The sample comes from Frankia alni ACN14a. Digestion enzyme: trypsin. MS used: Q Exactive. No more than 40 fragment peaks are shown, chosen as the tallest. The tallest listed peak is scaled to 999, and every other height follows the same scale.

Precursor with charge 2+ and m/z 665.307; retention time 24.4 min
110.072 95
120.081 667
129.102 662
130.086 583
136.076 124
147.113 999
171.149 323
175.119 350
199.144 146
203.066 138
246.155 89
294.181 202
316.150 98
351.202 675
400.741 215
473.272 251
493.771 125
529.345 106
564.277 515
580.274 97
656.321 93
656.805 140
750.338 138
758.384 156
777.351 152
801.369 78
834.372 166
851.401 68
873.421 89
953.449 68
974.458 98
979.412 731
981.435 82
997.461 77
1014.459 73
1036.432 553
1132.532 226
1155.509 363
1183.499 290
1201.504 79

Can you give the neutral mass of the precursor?
The calculation (m/z − 1.00728) × 2 returns 1328.599 Da.

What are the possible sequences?
- SDLYRDNDGFK (99%)

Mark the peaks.
- 120.08: F immonium
- 129.10: y1-H2O
- 130.09: y1-NH3
- 136.08: Y immonium
- 147.11: y1
- 203.07: b2
- 294.18: y2
- 316.15: b3
- 351.20: y3
- 564.28: y9++
- 580.27: y5
- 750.34: b6
- 834.37: y7-NH3
- 851.40: y7
- 979.41: b8
- 1014.46: y8
- 1036.43: b9
- 1155.51: a10
- 1183.50: b10

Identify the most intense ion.
Ion: y1. m/z: 147.113. Corresponds to the last residue (K), charge 1+.

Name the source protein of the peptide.
Glutathionylspermidine synthase pre-ATP-grasp-like domain-containing protein (FRAAL4656, Q0RGT8), residues 124 to 134.

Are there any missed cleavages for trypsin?
It contains 1, located after R5.

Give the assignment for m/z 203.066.
Peak m/z 203.066 -> b2: the first 2 residues (SD), charge 1+.